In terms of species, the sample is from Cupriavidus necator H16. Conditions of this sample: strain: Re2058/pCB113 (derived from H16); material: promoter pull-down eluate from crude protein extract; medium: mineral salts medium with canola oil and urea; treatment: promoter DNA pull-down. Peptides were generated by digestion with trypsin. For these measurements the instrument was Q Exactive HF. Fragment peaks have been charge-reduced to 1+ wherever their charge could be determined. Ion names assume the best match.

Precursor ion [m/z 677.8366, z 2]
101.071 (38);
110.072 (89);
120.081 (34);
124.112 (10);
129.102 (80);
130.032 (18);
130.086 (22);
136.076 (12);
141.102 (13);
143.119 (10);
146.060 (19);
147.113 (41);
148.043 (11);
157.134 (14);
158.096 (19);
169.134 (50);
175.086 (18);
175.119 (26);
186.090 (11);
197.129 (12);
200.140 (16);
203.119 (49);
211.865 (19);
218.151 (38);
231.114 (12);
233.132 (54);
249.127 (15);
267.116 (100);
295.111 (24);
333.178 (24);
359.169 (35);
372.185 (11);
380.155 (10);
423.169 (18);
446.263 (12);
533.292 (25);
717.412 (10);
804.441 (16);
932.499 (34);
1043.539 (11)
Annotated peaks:
147.113  y1 +K
218.151  y2 +A
333.178  y3 +D
446.263  y4 +L
533.292  y5 +S
717.412  y7 +AL
804.441  y8 +S
932.499  y10 +GA
295.111  b2 +M[+15.9949]F
423.169  b3 +Q
129.102  y1-H2O
130.086  y1-NH3
200.140  y2-H2O
1043.539  y11-NH3
231.114  b2-CH4SO
359.169  b3-CH4SO
267.116  a2
101.071  Q immonium
120.081  F immonium
Proposed sequence: M[+15.9949]FQGASALSLDAK
Chance of being right: 99%
PTMs: oxidation on M1 | Precursor error: -0.9 ppm | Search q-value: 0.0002 | Neutral mass: 1353.659 Da